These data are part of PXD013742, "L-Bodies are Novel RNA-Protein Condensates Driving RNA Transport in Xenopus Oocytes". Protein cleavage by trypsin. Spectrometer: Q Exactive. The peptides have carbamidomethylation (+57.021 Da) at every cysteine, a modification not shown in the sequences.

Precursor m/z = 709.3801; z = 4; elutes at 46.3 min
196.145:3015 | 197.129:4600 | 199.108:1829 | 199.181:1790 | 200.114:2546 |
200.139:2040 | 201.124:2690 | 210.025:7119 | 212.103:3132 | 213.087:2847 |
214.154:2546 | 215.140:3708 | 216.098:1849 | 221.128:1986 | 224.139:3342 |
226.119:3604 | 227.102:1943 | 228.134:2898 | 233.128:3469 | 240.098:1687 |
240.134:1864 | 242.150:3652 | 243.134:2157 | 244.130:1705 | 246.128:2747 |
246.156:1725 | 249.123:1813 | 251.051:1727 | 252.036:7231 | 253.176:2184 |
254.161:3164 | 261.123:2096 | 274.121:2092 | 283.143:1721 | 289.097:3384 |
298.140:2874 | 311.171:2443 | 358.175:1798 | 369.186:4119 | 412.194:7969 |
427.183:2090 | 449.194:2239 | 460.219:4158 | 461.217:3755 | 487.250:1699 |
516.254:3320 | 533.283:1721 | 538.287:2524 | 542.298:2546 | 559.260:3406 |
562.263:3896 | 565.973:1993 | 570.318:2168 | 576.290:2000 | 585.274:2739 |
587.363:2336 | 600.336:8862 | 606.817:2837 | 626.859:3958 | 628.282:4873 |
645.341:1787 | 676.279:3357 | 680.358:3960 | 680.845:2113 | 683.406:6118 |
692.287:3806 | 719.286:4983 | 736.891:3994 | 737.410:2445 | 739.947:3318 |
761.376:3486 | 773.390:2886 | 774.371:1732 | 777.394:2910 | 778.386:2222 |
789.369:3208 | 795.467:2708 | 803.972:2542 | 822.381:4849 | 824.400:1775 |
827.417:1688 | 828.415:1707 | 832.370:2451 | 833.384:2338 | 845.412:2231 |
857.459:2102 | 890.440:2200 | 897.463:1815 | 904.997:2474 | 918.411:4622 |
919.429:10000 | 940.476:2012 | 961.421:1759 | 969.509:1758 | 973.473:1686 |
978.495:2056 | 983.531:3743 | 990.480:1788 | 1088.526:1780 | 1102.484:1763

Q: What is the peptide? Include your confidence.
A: KAESAIPAEESDQLLIRPLGAGQEVGR (98%)

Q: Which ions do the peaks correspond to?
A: 200.139 b(2); 244.130 b(5)²⁺; 311.171 b(3)-H2O; 487.250 b(5); 570.318 y(11)²⁺; 600.336 b(6); 626.859 y(12)²⁺; 645.341 y(6); 680.358 b(7)-NH3; 683.406 y(13)²⁺; 739.947 y(14)²⁺; 773.390 y(8); 795.467 y(15)-NH3²⁺; 803.972 y(15)²⁺; 897.463 b(9); 904.997 y(17)²⁺; 969.509 y(18)²⁺; 983.531 y(10)

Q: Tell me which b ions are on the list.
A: b2, b5, b6 and b9.

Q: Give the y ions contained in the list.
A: y6, y8, y10, y11, y12, y13, y14, y15, y17 and y18.

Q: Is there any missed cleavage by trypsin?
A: 1 missed: after K1.